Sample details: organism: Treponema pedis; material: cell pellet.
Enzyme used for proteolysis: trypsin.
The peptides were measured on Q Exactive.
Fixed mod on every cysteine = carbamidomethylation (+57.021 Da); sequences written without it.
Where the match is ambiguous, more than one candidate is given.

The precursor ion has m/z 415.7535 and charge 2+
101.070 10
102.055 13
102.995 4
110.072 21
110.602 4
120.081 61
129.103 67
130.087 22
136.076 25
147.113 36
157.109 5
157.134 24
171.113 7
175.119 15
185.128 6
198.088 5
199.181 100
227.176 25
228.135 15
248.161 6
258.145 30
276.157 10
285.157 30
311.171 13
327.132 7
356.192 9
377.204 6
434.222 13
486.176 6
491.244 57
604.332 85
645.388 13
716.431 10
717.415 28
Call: ILLGGTEK
Posterior probability: 99%
Not ruled out: none close
Formula: C37H67N9O12 | Mass error: +1.8 ppm | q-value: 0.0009 | Protein match: Selenide, water dikinase (selD, S5ZX76) | Position in protein: 119-126
Fragment ions: [(199.18, "a2+"), (604.33, "y6+"), (129.10, "y1-H2O+"), (491.24, "y5+"), (147.11, "y1+"), (258.15, "y2-H2O+"), (717.42, "y7+"), (227.18, "b2+"), (130.09, "y1-NH3+"), (228.14, "internal-LGG"), (434.22, "y4+"), (102.06, "immonium E"), (276.16, "y2+"), (171.11, "internal-LG"), (377.20, "y3+")]